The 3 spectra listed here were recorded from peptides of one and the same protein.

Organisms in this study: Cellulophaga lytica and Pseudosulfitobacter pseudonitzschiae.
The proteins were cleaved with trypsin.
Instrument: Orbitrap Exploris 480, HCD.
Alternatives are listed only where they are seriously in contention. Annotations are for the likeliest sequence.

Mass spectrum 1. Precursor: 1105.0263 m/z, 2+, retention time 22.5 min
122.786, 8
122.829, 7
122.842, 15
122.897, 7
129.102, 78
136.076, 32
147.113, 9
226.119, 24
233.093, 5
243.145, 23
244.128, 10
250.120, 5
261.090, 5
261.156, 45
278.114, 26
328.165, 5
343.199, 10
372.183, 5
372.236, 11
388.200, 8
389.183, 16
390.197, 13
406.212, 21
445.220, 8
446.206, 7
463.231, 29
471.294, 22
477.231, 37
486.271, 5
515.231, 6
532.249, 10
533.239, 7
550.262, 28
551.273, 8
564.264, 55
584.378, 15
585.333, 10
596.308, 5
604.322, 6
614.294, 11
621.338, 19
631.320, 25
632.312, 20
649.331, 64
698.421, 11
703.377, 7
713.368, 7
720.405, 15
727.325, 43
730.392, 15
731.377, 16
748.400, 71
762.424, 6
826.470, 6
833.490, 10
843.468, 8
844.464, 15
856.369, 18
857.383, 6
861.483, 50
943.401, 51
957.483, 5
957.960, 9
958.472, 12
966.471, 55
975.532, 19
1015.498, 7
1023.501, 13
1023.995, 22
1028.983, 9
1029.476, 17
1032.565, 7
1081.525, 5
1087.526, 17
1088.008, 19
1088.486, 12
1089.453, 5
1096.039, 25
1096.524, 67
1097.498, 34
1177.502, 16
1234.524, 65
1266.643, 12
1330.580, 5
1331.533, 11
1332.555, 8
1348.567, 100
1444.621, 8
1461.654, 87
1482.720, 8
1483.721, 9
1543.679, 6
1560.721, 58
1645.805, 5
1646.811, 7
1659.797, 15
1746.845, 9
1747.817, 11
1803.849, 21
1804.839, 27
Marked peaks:
y(12) 1348.567
y(13) 1461.654
y(1)-H2O 129.102
b(7) 748.400
y(11) 1234.524
b(6) 649.331
y(14) 1560.721
y(18) 2+ 966.471
y(5) 564.264
y(8) 943.401
b(8) 861.483
y(2) 261.156
y(6) 727.325
y(4) 477.231
Y immonium 136.076
b(4) 463.231
b(5) 550.262
y(17) M+1 1804.839
b(2) 278.114
b(6)-H2O 631.320
y(2)-H2O 243.145
y(19) 2+ M+1 1023.995
y(17) 1803.849
b(3) 406.212
b(9) 975.532
a(6) 621.338
y(7) 856.369
b(7)-NH3 731.377
b(3)-NH3 389.183
y(10) 1177.502
b(7)-H2O 730.392
b(8)-NH3 844.464
a(7) 720.405
y(15) 1659.797
y(19) 2+ 1023.501
y(3) 390.197
b(12) 1266.643
y(12)-NH3 1331.533
b(5)-H2O 532.249
y(2)-NH3 244.128
internal-GSVV 343.199
a(8) 833.490
y(1) 147.113
y(18)-NH3 2+ 957.960
b(14) M+1 1483.721
b(4)-H2O 445.220
b(14) 1482.720
b(3)-H2O 388.200
b(8)-H2O 843.468
y(13)-NH3 1444.621
b(5)-NH3 533.239
b(4)-NH3 446.206
a(2) 250.120
b(2)-NH3 261.090
ID: YNKGSVVINGAYSEYSSENK (99%)

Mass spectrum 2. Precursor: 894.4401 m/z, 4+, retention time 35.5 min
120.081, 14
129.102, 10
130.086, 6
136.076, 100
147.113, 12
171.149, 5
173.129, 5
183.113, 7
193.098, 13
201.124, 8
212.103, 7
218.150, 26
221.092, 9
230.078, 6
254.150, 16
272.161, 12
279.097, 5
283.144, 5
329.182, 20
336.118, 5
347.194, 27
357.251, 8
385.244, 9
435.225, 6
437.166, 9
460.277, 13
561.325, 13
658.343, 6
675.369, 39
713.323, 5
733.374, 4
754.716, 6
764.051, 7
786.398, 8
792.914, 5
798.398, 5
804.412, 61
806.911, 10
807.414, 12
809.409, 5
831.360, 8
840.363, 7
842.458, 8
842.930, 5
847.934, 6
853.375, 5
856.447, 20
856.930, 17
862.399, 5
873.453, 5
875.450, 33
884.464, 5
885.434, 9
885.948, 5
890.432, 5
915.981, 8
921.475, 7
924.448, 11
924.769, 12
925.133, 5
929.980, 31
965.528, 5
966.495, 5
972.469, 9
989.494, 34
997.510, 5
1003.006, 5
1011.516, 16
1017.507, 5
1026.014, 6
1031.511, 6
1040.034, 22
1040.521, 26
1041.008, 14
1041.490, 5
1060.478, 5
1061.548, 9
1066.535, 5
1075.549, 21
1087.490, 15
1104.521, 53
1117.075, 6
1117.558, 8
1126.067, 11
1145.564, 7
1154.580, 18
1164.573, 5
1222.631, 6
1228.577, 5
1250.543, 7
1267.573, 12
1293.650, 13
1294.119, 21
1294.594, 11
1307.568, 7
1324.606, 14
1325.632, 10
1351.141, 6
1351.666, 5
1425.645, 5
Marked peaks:
Y immonium 136.076
y(7) 804.412
y(10) 1104.521
y(6) 675.369
y(9) 989.494
y(8) 875.450
b(15) 2+ 929.980
y(3) 347.194
y(2) 218.150
b(17) 2+ 1040.034
b(18) 2+ 1075.549
b(14) 2+ 856.447
y(3)-H2O 329.182
b(20) 2+ 1154.580
b(3)-H2O 254.150
b(16) 2+ 1011.516
y(10)-NH3 1087.490
y(12) 1324.606
F immonium 120.081
y(5) 561.325
internal-YG-CO 193.098
y(4) 460.277
b(3) 272.161
y(11) 1267.573
y(1) 147.113
b(13) 2+ M+1 807.414
b(24) 3+ 924.448
b(19) 2+ 1126.067
y(1)-H2O 129.102
b(13) 2+ 806.911
internal-YG 221.092
internal-TGYD 437.166
y(9)-NH3 972.469
b(4) 385.244
b(2) 201.124
y(7)-H2O 786.398
a(4) 357.251
b(19)-NH3 2+ 1117.558
b(20)-H2O 2+ 1145.564
b(15)-NH3 2+ 921.475
b(2)-H2O 183.113
y(12)-NH3 1307.568
y(11)-NH3 1250.543
b(14)-NH3 2+ 847.934
y(1)-NH3 130.086
internal-SALY 435.225
b(17)-NH3 2+ 1031.511
internal-DN 230.078
y(6)-NH3 658.343
a(2) 173.129
internal-YD 279.097
b(16)-NH3 2+ 1003.006
internal-GYD 336.118
y(13) 2+ 713.323
b(8) 965.528
y(13) 1425.645
b(18)-H2O 2+ 1066.535
b(13)-NH3 2+ 798.398
b(12) 2+ 733.374
ID: ISALYFNRKEENFVFYGATGYDNAENTIEAK (99%)

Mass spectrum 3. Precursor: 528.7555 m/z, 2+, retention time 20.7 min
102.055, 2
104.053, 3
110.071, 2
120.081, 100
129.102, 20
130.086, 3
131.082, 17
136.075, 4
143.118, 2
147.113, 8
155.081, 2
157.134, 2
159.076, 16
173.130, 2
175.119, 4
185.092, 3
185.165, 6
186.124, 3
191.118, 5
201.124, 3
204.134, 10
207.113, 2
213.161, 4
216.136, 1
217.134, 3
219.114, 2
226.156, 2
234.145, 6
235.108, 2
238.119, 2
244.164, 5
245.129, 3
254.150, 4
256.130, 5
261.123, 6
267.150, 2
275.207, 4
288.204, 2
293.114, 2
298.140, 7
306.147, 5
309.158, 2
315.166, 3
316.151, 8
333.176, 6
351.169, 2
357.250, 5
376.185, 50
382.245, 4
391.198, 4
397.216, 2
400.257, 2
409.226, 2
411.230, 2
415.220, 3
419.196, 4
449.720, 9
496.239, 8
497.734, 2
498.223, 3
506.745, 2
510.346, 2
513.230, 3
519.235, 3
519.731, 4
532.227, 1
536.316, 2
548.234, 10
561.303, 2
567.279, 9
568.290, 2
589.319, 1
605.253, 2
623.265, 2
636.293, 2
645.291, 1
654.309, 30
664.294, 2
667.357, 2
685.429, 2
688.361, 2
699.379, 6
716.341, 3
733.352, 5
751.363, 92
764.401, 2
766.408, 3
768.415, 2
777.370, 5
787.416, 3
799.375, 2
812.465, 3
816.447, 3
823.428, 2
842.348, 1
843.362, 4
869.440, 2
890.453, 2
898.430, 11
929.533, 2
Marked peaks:
F immonium 120.081
y(7) 751.363
y(7) 2+ 376.185
y(6) 654.309
y(1)-H2O 129.102
a(2) 131.082
b(2) 159.076
y(8) 898.430
internal-PSAYE 548.234
y(2) 204.134
y(8) 2+ 449.720
y(5) 567.279
y(3)-NH3 316.151
y(4) 496.239
y(1) 147.113
y(3) 333.176
internal-PSA 256.130
y(7)-H2O 733.352
b(3) 306.147
internal-AF-CO 191.118
Y immonium 136.075
internal-PSAY 419.196
internal-FP-CO 217.134
y(1)-NH3 130.086
y(3)-H2O 315.166
internal-PS 185.092
y(2)-H2O 186.124
internal-FP 245.129
internal-PSA-H2O 238.119
internal-AF 219.114
internal-AY-CO 207.113
y(6)-H2O 636.293
internal-PSAYEG 605.253
internal-AY 235.108
internal-YE 293.114
E immonium 102.055
ID: SAFPSAYEGK (99%)

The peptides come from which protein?
TonB-dependent receptor plug (Celly_0153, F0RGG3, Cellulophaga lytica).

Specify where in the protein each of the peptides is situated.
YNKGSVVINGAYSEYSSENK (292-311), SAFPSAYEGK (312-321), ISALYFNRKEENFVFYGATGYDNAENTIEAK (460-490).

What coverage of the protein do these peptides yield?
10% coverage, from 61 of 621 residues.